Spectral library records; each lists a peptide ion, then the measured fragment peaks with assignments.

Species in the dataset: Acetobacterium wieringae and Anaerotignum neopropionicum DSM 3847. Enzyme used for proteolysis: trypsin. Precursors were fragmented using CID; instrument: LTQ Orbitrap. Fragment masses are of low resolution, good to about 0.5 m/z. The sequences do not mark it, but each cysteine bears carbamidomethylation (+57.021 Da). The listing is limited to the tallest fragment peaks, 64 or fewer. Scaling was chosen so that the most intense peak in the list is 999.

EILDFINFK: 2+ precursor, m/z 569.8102
215.3	410	a(2)
229.1	221	?
243.1	95	b(2)
252.9	64	?
261.1	65	y(4)^2
279.4	64	?
294.3	340	y(2)
306.2	158	?
310.4	129	?
337.5	304	?
338.1	268	b(3)-H2O
369.1	576	?
395.4	301	?
399.4	166	?
406.9	118	?
408.2	903	y(3)
409.1	153	y(3) M+1
419.0	68	?
439.9	231	?
453.3	224	b(4)-H2O
466.6	225	?
475.6	140	?
489.6	63	?
499.2	103	?
505.1	330	?
511.4	54	?
512.7	51	?
521.3	640	y(4)
523.5	441	?
524.3	157	?
534.7	111	?
539.9	143	?
542.5	242	?
551.9	894	?
553.5	93	?
560.5	697	p-H2O^2
561.4	558	?
600.3	443	b(5)-H2O
604.3	55	?
661.5	103	?
668.8	59	?
669.8	83	?
674.9	63	?
713.1	108	?
754.7	83	?
772.1	269	?
780.7	197	?
783.5	999	y(6)
794.7	313	?
845.1	163	?
896.6	341	y(7)
903.5	291	?
965.8	168	?
Assignment confidence: very strong, 99%